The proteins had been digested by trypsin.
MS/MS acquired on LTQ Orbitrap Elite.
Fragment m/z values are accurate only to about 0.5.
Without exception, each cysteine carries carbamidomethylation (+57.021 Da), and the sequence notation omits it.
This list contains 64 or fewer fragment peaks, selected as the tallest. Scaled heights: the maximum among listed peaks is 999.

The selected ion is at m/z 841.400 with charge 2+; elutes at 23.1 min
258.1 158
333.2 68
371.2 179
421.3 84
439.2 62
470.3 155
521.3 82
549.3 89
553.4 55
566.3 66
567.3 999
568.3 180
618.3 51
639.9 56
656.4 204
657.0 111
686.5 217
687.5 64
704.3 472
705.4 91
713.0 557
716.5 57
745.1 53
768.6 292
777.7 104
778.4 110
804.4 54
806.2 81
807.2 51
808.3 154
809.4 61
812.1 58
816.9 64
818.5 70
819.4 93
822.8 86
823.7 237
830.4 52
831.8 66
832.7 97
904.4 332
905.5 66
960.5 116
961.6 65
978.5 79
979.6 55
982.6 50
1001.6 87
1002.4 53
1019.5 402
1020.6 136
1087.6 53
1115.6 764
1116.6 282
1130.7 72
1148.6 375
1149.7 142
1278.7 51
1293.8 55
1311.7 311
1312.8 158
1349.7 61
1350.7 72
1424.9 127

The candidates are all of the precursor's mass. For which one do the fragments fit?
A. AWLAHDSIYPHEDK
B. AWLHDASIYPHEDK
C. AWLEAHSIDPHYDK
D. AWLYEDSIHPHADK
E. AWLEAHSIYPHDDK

Option D.

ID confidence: 99%
Peaks accounted for: [(333.2, "y3"), (470.3, "y4"), (567.3, "y5"), (704.3, "y6"), (904.4, "y8"), (1019.5, "y9"), (1148.6, "y10"), (1311.7, "y11"), (656.4, "y11²⁺"), (1424.9, "y12"), (713.0, "y12²⁺"), (806.2, "y13²⁺"), (258.1, "b2"), (371.2, "b3"), (778.4, "b6"), (978.5, "b8"), (1115.6, "b9"), (1349.7, "b11"), (768.6, "b13²⁺"), (549.3, "y5-H2O"), (686.5, "y6-H2O"), (1001.6, "y9-H2O"), (1130.7, "y10-H2O"), (1293.8, "y11-H2O"), (960.5, "b8-H2O"), (1087.6, "a9"), (832.7, "precursor-H2O²⁺"), (568.3, "y5 M+1"), (687.5, "y6-H2O M+1"), (705.4, "y6 M+1"), (905.5, "y8 M+1"), (961.6, "b8-H2O M+1"), (979.6, "b8 M+1"), (1020.6, "y9 M+1"), (1116.6, "b9 M+1"), (1149.7, "y10 M+1"), (1312.8, "y11 M+1")]